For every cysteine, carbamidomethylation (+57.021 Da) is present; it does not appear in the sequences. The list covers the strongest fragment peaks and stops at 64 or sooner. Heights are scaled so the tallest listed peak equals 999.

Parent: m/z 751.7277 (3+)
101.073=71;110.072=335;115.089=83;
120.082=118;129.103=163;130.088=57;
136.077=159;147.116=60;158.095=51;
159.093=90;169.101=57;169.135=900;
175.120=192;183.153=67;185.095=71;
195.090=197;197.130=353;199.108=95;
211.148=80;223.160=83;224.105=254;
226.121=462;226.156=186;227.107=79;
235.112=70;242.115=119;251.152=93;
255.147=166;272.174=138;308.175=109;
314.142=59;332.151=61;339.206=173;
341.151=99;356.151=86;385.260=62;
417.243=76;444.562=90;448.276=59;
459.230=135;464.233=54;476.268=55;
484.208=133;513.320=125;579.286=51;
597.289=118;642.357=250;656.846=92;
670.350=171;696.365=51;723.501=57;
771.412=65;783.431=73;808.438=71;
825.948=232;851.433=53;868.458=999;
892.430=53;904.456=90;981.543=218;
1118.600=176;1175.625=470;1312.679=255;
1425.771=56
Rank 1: GSPVFDPQLHGHIPEEQLPR (almost certain)
PTMs: none | Elemental formula: C101H153N29O30 | Monoisotopic mass: 2252.1338 Da | Precursor mass error: +12.2 ppm | Matched intensity: 79% | Source protein: NAD-dependent protein deacylase (CSKR_104146, A0A8T1ML30) | Observed mass: 2252.161 Da | Order taken from the database: G1-P3, V4-D6, P7-Q8
Peak identities: {"101.07": "Imm-Q", "110.07": "Imm-H", "120.08": "Imm-F", "158.10": "y1-17", "169.14": "internal PV-28", "175.12": "y1", "185.10": "internal SP", "195.09": "internal HG", "197.13": "internal PV", "199.11": "internal PE-28", "224.11": "b3-18", "226.12": "internal PQ", "227.11": "internal PE", "242.12": "b3", "251.15": "internal LH", "255.15": "y2-17", "272.17": "y2", "308.18": "internal LHG", "332.15": "internal HGH", "339.21": "internal PQL", "341.15": "internal DPQ", "385.26": "y3", "459.23": "internal PVFD", "476.27": "internal PQLH", "484.21": "internal PEEQ", "513.32": "y4", "597.29": "internal PEEQL", "642.36": "y5", "656.85": "y11^2+", "670.35": "internal PQLHGH", "771.41": "y6", "825.95": "y14^2+", "851.43": "y7-17", "868.46": "y7", "981.54": "y8", "1118.60": "y9", "1175.63": "y10", "1312.68": "y11", "1425.77": "y12"}

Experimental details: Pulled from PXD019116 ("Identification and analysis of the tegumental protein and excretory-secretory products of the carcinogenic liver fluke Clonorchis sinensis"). The study's record names Rattus norvegicus and Clonorchis sinensis. Experimental condition: time: adult stage. Digest: trypsin. The instrument in this experiment was LTQ Orbitrap Elite.